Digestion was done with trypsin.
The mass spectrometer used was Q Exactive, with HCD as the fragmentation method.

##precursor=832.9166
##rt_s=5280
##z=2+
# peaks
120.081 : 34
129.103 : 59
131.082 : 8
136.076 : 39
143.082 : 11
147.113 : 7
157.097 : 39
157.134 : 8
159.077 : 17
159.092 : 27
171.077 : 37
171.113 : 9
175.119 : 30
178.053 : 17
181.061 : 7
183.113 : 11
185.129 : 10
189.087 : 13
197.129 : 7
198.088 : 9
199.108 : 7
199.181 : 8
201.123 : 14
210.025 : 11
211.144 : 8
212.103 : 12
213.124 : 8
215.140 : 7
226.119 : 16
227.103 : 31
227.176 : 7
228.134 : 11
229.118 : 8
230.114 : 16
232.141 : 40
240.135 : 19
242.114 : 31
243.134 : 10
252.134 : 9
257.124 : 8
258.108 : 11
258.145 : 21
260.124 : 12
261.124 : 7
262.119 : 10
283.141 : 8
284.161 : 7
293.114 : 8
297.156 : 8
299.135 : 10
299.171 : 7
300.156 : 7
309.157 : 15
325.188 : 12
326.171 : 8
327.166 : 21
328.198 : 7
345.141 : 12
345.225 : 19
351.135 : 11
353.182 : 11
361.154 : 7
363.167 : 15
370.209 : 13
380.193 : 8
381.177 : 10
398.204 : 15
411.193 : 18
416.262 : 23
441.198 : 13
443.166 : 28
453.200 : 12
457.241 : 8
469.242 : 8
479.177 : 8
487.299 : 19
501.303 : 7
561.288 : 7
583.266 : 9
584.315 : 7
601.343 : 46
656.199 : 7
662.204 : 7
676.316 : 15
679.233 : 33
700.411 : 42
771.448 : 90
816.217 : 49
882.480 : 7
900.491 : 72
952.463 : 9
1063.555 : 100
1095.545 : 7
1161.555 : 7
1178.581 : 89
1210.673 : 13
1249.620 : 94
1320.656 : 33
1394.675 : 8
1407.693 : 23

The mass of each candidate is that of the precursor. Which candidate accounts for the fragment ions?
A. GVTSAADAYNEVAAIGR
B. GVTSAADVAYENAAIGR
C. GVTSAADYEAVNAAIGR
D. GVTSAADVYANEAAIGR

Choice C, GVTSAADYEAVNAAIGR.

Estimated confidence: near certain, 99%
Identified fragments: a2 (129.10), int. SA-CO (131.08), imm. Y (136.08), int. AA (143.08), b2 (157.10), int. AI-CO (157.13), int. SA (159.08), int. TS-H2O (171.08), int. AV (171.11), y1 (175.12), int. VT-H2O (183.11), int. AI (185.13), int. TS (189.09), int. VT (201.12), int. SAA-H2O (212.10), int. SAA (230.11), y2 (232.14), b3-H2O (240.14), int. TSA-H2O (242.11), int. NAA (257.12), int. AAD (258.11), b3 (258.15), int. TSA (260.12), int. YE (293.11), int. EAV (300.16), b4-H2O (327.17), y3-NH3 (328.20), int. SAAD (345.14), y3 (345.23), int. NAAI (370.21), b5-H2O (398.20), y4 (416.26), b6-H2O (469.24), int. ADYE (479.18), y5 (487.30), y6-NH3 (584.32), y6 (601.34), y7 (700.41), y8 (771.45), y9-H2O (882.48), y9 (900.49), y10 (1063.56), y11-NH3 (1161.56), y11 (1178.58), y12 (1249.62), y13 (1320.66), y14 (1407.69)